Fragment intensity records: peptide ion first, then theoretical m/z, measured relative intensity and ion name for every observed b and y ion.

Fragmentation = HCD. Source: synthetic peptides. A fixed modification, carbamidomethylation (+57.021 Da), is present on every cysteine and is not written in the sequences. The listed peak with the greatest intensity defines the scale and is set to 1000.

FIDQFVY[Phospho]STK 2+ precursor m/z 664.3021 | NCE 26
147.113: 40 y1+,
248.160: 20 y2+,
261.160: 320 b2+,
335.193: 60 y3+,
376.187: 140 b3+,
476.712: 20 y7++,
504.245: 70 b4+,
534.226: 50 y8++,
578.222: 220 y4+,
590.768: 60 y9++,
651.314: 50 b5+,
677.291: 260 y5+,
750.382: 20 b6+,
824.359: 360 y6+,
952.418: 50 y7+,
1067.444: 1000 y8+,
1180.529: 50 y9+

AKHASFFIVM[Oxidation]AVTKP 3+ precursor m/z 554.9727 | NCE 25
116.071: 1000 y1+,
200.139: 43 b2+,
244.166: 174 y2+,
331.681: 174 y6++,
345.213: 130 y3+,
381.215: 435 y7++,
395.206: 261 b7++,
437.757: 391 y8++,
444.282: 174 y4+,
451.748: 609 b8++,
501.282: 391 b9++,
515.319: 348 y5+,
574.800: 261 b10++,
610.318: 348 b11++,
642.336: 87 b6+,
659.852: 261 b12++,
662.354: 609 y6+,
710.376: 391 b13++,
732.389: 43 y13++,
761.423: 522 y7+,
774.424: 348 b14++,
789.404: 348 b7+,
874.507: 130 y8+,
902.488: 348 b8+,
1001.557: 87 b9+,
1318.698: 43 b12+

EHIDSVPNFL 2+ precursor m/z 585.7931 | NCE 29
132.102: 133 y1+,
267.109: 200 b2+,
279.170: 344 y2+,
341.164: 22 b6++,
380.193: 144 b3+,
389.690: 67 b7++,
393.213: 33 y3+,
446.712: 33 b8++,
490.266: 544 y4+,
495.220: 156 b4+,
520.246: 100 b9++,
582.252: 189 b5+,
681.320: 1000 b6+,
778.373: 33 b7+,
892.416: 600 b8+,
1039.484: 100 b9+

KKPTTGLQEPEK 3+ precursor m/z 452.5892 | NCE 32
129.102: 270 b2++,
147.113: 210 y1+,
187.108: 20 y3++,
257.197: 70 b2+,
276.155: 100 y2+,
307.187: 10 b6++,
315.658: 40 y5++,
363.729: 70 b7++,
372.200: 30 y6++,
373.208: 1000 y3+,
427.758: 30 b8++,
455.298: 30 b4+,
492.280: 30 b9++,
502.251: 200 y4+,
550.285: 30 y10++,
556.345: 30 b5+,
605.327: 10 b11++,
613.367: 80 b6+,
630.309: 430 y5+,
726.451: 70 b7+,
743.393: 100 y6+,
800.415: 230 y7+,
854.509: 20 b8+,
901.463: 50 y8+,
983.552: 10 b9+,
1002.510: 20 y9+